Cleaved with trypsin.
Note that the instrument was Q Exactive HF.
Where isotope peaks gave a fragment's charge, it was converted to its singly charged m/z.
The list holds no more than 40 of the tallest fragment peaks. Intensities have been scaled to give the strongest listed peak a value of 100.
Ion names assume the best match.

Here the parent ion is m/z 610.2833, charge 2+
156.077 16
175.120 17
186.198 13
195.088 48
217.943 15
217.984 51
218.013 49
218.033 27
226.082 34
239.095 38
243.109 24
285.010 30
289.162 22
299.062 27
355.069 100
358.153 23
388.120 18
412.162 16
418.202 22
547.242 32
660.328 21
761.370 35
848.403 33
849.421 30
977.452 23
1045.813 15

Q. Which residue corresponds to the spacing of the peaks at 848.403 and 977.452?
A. Between the peaks lies a gap of 129.049, matching glutamate (E), for which the residue mass is 129.043.

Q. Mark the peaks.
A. 175.120 y1, 289.162 y2, 418.202 y3, 547.242 y4, 660.328 y5, 761.370 y6, 848.403 y7, 977.452 y8, 243.109 b2, 226.082 b2-NH3

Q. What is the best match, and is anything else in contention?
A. {"NQESTLEENR": 0.99}

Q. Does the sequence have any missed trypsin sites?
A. The peptide contains none.

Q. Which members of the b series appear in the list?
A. b2.

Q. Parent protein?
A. G protein-regulated inducer of neurite outgrowth 3 (GPRIN3, Q6ZVF9), residues 588 to 597.

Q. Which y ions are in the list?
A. y1, y2, y3, y4, y5, y6, y7 and y8.